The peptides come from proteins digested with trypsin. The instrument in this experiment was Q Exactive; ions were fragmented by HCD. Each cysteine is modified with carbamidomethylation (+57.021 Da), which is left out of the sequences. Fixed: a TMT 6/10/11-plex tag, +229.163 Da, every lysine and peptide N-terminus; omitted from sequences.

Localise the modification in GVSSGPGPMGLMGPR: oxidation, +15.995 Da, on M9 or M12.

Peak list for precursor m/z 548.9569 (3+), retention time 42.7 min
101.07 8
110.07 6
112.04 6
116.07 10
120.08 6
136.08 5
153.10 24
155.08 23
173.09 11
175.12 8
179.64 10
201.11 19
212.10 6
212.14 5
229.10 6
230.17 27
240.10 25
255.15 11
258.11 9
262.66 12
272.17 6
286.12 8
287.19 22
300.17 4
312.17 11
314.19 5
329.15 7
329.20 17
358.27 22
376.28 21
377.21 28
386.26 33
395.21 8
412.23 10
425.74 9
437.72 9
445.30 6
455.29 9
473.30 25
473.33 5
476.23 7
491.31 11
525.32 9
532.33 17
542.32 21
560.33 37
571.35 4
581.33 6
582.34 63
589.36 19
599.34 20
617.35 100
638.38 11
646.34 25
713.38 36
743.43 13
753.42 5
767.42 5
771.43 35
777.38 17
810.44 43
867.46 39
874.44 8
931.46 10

Answer: M12 (GVSSGPGPMGLM[+15.9949]GPR). Supporting ion data: y_4 at 476.23 and y_6 at 646.34. Fit: M12, not M9.

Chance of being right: 0.99
Peak labels:
mz,ion
175.12,y_1
272.17,y_2
329.20,y_3
476.23,y_4
646.34,y_6
777.38,y_7
874.44,y_8
437.72,y_8^2
931.46,y_9
287.19,b_1
386.26,b_2
473.30,b_3
560.33,b_4
617.35,b_5
771.43,b_7
255.15,y_2-17
312.17,y_3-17
412.23,y_4-64
525.32,y_5-64
582.34,y_6-64
713.38,y_7-64
810.44,y_8-64
867.46,y_9-64
455.29,b_3-18
542.32,b_4-18
599.34,b_5-18
753.42,b_7-18
358.27,a_2
445.30,a_3
532.33,a_4
589.36,a_5
743.43,a_7
155.08,int(GP)
201.11,int(PM-28)
212.10,int(GPG)
229.10,int(PM)
286.12,int(GPM)
329.15,int(SSGP)
230.17,whole tag